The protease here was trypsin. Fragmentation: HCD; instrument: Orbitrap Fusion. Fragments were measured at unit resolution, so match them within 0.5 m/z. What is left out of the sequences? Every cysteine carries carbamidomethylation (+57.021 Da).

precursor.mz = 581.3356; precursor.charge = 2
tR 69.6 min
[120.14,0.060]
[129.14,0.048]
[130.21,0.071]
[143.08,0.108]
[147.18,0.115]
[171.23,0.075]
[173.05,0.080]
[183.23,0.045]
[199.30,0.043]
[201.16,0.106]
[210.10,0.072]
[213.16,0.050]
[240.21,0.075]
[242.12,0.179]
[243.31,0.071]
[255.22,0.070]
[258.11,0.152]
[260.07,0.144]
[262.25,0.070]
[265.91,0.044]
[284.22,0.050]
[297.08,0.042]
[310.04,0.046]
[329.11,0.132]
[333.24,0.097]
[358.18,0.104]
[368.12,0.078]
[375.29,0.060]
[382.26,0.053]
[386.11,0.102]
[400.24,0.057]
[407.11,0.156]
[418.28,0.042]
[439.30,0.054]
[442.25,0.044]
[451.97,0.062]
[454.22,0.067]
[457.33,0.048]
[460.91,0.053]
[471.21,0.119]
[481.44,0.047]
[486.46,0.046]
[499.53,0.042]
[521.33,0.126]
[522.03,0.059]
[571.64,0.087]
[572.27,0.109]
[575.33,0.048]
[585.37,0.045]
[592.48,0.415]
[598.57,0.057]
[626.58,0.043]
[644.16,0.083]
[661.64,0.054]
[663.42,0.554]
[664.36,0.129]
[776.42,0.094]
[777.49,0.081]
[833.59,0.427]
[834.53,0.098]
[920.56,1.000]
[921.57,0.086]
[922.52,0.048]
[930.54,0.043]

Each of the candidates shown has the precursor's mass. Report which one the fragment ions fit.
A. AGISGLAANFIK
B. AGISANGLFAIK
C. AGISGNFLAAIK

Answer A: AGISGLAANFIK.

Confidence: very strong, 99%
Assignments: 120.14 -> imm(F), 147.18 -> y1, 242.12 -> b3, 260.07 -> y2, 329.11 -> b4, 358.18 -> a5, 368.12 -> b5-H2O, 386.11 -> b5, 407.11 -> y3, 460.91 -> y9^2, 521.33 -> y4, 572.27 -> p-H2O^2, 575.33 -> y5-NH3, 592.48 -> y5, 663.42 -> y6, 664.36 -> y6 isotope, 776.42 -> y7, 833.59 -> y8, 834.53 -> y8 isotope, 920.56 -> y9, 921.57 -> y9 isotope